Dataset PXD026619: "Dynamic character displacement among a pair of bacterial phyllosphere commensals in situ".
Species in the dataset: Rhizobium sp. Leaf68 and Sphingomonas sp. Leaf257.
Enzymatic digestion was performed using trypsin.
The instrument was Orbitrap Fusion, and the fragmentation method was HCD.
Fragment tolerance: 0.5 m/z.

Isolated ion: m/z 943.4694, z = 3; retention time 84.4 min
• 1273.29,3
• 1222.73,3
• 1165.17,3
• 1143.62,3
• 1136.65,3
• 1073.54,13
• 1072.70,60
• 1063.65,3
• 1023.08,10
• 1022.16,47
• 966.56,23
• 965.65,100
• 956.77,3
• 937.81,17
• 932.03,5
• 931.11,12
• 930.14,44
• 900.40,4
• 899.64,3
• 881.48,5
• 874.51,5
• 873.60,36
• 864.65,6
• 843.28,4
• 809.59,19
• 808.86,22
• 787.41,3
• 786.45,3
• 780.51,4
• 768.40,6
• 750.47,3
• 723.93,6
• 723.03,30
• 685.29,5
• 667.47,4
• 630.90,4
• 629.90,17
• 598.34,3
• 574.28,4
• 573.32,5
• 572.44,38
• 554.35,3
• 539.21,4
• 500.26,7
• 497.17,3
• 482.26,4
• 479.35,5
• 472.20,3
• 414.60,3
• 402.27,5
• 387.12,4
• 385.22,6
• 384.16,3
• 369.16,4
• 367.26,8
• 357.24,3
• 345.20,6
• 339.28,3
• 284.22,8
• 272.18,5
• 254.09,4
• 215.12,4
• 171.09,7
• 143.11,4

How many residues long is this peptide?
Its length is 27 residues.

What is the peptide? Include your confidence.
LGLTDGQTIALEGDADDGEERVVEGLR [99%]

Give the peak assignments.
y(3) (345.20) | y(8)^2+ (479.35) | y(10) (1143.62) | y(10)^2+ (572.44) | y(11)^2+ (629.90) | y(13)^2+ (723.03) | y(14)^2+ (780.51) | y(15)^2+ (808.86) | y(16)^2+ (873.60) | y(17)^2+ (930.14) | y(18)^2+ (965.65) | y(19)^2+ (1022.16) | y(20)^2+ (1072.70) | y(21)^2+ (1136.65) | y(22)^2+ (1165.17) | y(23)^2+ (1222.73) | y(24)^2+ (1273.29) | b(2) (171.09) | b(3) (284.22) | b(4) (385.22) | b(5) (500.26) | b(7) (685.29) | b(8) (786.45) | b(4)-H2O (367.26) | b(8)-H2O (768.40) | b(9)-H2O (881.48) | a(2) (143.11) | a(4) (357.24) | precursor-H2O^3+ (937.81)

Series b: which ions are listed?
b2, b3, b4, b5, b7 and b8.

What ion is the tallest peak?
The signal at m/z 965.65 corresponds to y(18)^2+, namely the last 18 residues (ALEGDADDGEERVVEGLR), charge 2+.